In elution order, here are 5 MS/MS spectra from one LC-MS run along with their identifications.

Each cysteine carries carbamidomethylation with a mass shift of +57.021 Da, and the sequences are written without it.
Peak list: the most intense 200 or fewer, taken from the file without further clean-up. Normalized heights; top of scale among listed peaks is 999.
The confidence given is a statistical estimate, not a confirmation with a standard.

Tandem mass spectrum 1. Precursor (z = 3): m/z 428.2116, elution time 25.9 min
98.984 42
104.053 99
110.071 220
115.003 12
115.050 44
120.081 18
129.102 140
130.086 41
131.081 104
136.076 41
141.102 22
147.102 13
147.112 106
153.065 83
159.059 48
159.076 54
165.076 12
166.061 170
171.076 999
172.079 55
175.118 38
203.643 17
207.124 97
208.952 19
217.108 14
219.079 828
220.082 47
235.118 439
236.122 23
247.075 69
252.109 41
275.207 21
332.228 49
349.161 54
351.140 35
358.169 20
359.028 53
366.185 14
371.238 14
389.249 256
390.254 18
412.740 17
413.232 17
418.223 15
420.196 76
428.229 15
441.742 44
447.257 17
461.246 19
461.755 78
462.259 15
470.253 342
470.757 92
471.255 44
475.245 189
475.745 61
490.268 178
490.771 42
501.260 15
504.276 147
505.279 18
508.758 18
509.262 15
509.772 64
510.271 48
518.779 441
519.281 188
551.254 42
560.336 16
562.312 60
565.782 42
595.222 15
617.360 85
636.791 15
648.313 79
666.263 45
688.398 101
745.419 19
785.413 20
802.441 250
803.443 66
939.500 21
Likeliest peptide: DMPHNALDK(+114.04)K
Conf.: very strong, 99%
Mods: a diglycine remnant of ubiquitin on K9
Precursor mass error: -0.5 ppm
Cleavages seen: 8 of 9
Neutral mass: 1281.613 Da
Assignments:
104.053 → imm(M)
110.071 → imm(H)
129.102 → y1-H2O+
130.086 → y1-NH3+
147.112 → y1+
207.124 → internal-PH-CO
219.079 → a2+
220.082 → a2+ isotope
235.118 → internal-PH
236.122 → internal-PH isotope
247.075 → b2+
252.109 → internal-HN
349.161 → internal-PHN
358.169 → internal-DK(+114.04)
371.238 → y2-H2O+
389.249 → y2+
390.254 → y2+ isotope
420.196 → internal-PHNA
461.246 → y7-H2O++
470.253 → y7++
470.757 → y7++ isotope
471.255 → internal-LDK(+114.04)
504.276 → y3+
505.279 → y3+ isotope
509.772 → y8-H2O++
510.271 → y8-H2O++ isotope
518.779 → y8++
519.281 → y8++ isotope
595.222 → b5+
617.360 → y4+
666.263 → b6+
688.398 → y5+
785.413 → y6-NH3+
802.441 → y6+
803.443 → y6+ isotope
939.500 → y7+

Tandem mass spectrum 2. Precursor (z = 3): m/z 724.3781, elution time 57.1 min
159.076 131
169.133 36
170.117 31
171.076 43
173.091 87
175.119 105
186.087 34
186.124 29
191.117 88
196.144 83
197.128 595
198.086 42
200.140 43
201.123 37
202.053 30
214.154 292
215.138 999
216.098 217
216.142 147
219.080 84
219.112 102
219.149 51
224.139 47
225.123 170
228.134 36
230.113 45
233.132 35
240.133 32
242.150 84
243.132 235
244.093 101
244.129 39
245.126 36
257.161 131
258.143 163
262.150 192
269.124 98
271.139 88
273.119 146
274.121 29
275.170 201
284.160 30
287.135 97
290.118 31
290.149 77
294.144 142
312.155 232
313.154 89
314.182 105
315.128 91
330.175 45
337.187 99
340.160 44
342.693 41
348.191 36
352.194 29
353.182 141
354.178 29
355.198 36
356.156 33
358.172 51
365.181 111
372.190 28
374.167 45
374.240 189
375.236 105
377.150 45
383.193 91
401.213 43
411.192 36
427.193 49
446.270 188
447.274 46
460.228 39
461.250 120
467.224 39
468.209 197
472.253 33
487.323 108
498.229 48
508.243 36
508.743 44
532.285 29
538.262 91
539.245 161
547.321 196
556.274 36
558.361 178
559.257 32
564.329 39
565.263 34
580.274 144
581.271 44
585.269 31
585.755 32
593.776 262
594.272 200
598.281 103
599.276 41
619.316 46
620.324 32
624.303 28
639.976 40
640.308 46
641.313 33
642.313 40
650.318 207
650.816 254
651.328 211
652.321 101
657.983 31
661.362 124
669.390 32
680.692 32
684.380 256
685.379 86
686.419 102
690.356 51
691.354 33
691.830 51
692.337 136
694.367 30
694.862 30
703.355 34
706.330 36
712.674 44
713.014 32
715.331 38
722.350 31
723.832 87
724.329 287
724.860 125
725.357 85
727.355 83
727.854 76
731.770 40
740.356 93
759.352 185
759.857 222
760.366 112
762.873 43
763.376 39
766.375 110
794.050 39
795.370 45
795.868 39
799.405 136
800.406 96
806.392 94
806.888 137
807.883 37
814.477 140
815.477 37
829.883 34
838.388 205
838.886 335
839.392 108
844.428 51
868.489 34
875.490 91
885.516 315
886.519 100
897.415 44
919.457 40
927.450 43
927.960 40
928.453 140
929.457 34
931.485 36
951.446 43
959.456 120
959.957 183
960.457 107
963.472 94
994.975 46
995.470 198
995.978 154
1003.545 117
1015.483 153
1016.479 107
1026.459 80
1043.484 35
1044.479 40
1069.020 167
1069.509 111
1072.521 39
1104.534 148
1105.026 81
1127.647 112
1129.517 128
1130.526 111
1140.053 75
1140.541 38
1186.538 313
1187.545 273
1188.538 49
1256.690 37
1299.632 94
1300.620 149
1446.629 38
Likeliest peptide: QIQDAIDMEK(+114.04)AQQALVQK
Conf.: very strong, 99%
Mods: a diglycine remnant of ubiquitin on K10
Precursor mass error: +3.3 ppm
Cleavages seen: 12 of 17
Neutral mass: 2170.112 Da
Assignments:
214.154 → a2+
224.139 → b2-H2O+
225.123 → b2-NH3+
242.150 → b2+
257.161 → y2-H2O+
258.143 → y2-NH3+
275.170 → y2+
315.128 → internal-QDA
352.194 → b3-H2O+
353.182 → b3-NH3+
374.240 → y3+
467.224 → b4-H2O+
468.209 → b4-NH3+
487.323 → y4+
538.262 → b5-H2O+
539.245 → b5-NH3+
556.274 → b5+
558.361 → y5+
564.329 → y9++
669.390 → y6-NH3+
686.419 → y6+
694.367 → y11++
694.862 → y11++ isotope
766.375 → b7-H2O+
814.477 → y7+
815.477 → y7+ isotope
868.489 → y8-NH3+
885.516 → y8+
886.519 → y8+ isotope
897.415 → b8-H2O+
1026.459 → b9-H2O+
1127.647 → y9+
1256.690 → y10+

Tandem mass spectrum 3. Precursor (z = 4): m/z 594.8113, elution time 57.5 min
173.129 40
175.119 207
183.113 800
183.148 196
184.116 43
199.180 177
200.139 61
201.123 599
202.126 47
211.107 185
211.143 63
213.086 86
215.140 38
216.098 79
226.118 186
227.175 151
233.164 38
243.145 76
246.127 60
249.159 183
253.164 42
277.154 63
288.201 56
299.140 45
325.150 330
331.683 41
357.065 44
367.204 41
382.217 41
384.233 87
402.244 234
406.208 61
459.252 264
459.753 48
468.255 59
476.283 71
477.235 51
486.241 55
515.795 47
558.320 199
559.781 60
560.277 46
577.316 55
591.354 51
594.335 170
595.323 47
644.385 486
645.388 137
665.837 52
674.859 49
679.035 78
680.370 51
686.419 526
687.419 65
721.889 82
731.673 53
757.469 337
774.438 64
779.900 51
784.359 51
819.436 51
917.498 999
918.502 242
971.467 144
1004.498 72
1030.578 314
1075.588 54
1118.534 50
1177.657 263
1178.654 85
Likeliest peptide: EVNLRPQM(+15.99)SQFLCLK(+114.04)NIR
Conf.: strong, 90%
Mods: oxidation on M8 and a diglycine remnant of ubiquitin on K15
Precursor mass error: -1.7 ppm
Cleavages seen: 8 of 17
Neutral mass: 2375.216 Da
Assignments:
175.119 → y1+
201.123 → a2+
202.126 → a2+ isotope
211.107 → b2-H2O+
216.098 → internal-SQ
226.118 → internal-PQ
253.164 → y5+++
288.201 → y2+
325.150 → b3-H2O+
382.217 → internal-RPQ
384.233 → y3-H2O+
402.244 → y3+
459.252 → y6++
459.753 → y6++ isotope
515.795 → y7++
644.385 → y4+
645.388 → y4+ isotope
757.469 → y5+
819.436 → b7-H2O+
917.498 → y6+
918.502 → y6+ isotope
1030.578 → y7+
1177.657 → y8+
1178.654 → y8+ isotope

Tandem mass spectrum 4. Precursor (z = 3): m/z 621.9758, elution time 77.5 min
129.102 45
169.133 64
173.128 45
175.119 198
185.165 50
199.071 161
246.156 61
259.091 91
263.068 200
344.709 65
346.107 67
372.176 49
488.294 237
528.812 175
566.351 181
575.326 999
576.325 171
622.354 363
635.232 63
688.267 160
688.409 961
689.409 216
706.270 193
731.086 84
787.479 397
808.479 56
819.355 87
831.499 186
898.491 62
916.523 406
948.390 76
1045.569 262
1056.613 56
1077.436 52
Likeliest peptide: M(+15.99)DTVGDALEEVLSK(+114.04)AR
Conf.: very strong, 99%
Mods: oxidation on M1 and a diglycine remnant of ubiquitin on K14
Precursor mass error: +0.6 ppm
Cleavages seen: 11 of 15
Neutral mass: 1862.906 Da
Assignments:
175.119 → y1+
199.071 → b2-CH4SO+
246.156 → y2+
259.091 → internal-EE
263.068 → b2+
344.709 → y5++
346.107 → b3-H2O+
372.176 → internal-LEE
488.294 → y3+
575.326 → y4+
576.325 → y4+ isotope
635.232 → b6+
688.267 → b7-H2O+
688.409 → y5+
689.409 → y5+ isotope
706.270 → b7+
787.479 → y6+
819.355 → b8+
916.523 → y7+
948.390 → b9+
1045.569 → y8+
1077.436 → b10+

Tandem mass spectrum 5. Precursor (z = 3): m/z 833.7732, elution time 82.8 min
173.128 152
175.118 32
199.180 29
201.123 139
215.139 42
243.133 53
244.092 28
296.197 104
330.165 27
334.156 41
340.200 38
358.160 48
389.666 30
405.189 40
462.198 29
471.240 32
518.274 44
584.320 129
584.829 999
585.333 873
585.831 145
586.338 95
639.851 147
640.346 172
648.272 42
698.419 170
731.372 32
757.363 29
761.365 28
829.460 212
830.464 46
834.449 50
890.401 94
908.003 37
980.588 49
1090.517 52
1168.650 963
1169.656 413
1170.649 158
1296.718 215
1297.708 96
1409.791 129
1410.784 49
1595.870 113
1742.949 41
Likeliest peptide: LSLEDQAFWLQPK(+114.04)MLPELAR
Conf.: strong, 90%
Mods: a diglycine remnant of ubiquitin on K13
Precursor mass error: -0.6 ppm
Cleavages seen: 9 of 19
Neutral mass: 2498.298 Da
Assignments:
173.128 → a2+
175.118 → y1+
201.123 → b2+
215.139 → internal-LE-CO
243.133 → internal-LE
244.092 → internal-DQ
296.197 → b3-H2O+
330.165 → internal-SLE
334.156 → internal-FW
340.200 → internal-PK(+114.04)
358.160 → internal-LED
405.189 → internal-AFW
462.198 → internal-DQAF
471.240 → internal-PK(+114.04)M
518.274 → internal-AFWL
584.320 → internal-PK(+114.04)ML
584.829 → y9++
585.333 → y9++ isotope
585.831 → y9++ 2nd isotope
586.338 → y9++ 3rd isotope
639.851 → y10-H2O++
640.346 → y10-NH3++
698.419 → y6+
829.460 → y7+
830.464 → y7+ isotope
1090.517 → b9+
1168.650 → y9+
1169.656 → y9+ isotope
1296.718 → y10+
1409.791 → y11+
1410.784 → y11+ isotope
1595.870 → y12+
1742.949 → y13+

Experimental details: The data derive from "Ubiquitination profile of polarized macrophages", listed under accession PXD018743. Species: Mus musculus. The study profiles protein ubiquitination in mouse macrophages polarized by different stimuli. Macrophages treated with PBS (control), LPS (pro-inflammatory) or IL-4 (alternative stimulation) were subjected to ubiquitin-remnant (K-ε-GG) peptide enrichment and label-free LC-MS/MS, one run per condition. Conditions of this sample: material: macrophages; treatment: lipopolysaccharide; extract: K-ε-GG ubiquitin remnant peptide enrichment. Enzyme used for proteolysis: trypsin. MS2 spectra: HCD, acquired on Q Exactive.